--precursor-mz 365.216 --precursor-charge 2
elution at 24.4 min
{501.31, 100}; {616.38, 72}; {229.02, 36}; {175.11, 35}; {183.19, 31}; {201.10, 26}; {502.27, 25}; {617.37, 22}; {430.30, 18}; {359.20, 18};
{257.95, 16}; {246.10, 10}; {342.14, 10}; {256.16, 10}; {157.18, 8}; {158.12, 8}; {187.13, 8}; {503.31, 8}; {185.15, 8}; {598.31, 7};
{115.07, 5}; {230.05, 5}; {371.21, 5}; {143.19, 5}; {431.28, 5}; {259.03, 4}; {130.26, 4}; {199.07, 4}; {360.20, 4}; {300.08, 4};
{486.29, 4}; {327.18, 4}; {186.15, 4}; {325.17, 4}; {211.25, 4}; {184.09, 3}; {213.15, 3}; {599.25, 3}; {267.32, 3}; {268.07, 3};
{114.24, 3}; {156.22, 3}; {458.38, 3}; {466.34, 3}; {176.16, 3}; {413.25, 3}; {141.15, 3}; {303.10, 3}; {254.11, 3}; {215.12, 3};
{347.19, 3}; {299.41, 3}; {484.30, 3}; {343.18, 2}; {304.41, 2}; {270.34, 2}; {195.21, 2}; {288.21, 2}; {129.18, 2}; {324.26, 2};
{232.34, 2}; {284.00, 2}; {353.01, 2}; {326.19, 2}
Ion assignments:
ion	m/z
y1 +R	175.11
y2 +A	246.10
y3 +L	359.20
y4 +A	430.30
y5 +A	501.31
y6 +D	616.38
b2 +ID	229.02
b3 +A	300.08
b4 +A	371.21
y1-H2O	157.18
y3-NH3	342.14
y4-NH3	413.25
y6-H2O	598.31
b5-H2O	466.34
a2	201.10
y3 isotope	360.20
y4 isotope	431.28
y5 isotope	502.27
y6 isotope	617.37
Matches: {"IDAALAR": "about even", "LDAAIAR": "about even", "LDAALAR": "less likely"}
Leucine and isoleucine cannot be told apart here.

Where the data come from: Organism(s): Methylorubrum extorquens PA1. Peptides were produced with trypsin as the protease. The spectra come from Orbitrap Fusion, and fragmentation was by HCD. Expect fragment mass errors of up to 0.5 m/z.